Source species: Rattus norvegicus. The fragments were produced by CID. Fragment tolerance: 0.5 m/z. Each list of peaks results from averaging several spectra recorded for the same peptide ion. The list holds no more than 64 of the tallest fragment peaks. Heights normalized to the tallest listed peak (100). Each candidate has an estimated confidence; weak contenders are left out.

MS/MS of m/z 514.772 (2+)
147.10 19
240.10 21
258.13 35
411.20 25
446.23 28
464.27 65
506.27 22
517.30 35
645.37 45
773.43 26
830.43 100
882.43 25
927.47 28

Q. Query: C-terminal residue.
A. That is lysine (K).

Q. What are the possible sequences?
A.
* TPGQQAGLEK (confidence 0.99)

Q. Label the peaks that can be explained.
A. 147.10 = y1+, 258.13 = y2-H2O+, 446.23 = y4+, 464.27 = y9++, 517.30 = y5+, 645.37 = y6+, 773.43 = y7+, 830.43 = y8+, 882.43 = b9+, 927.47 = y9+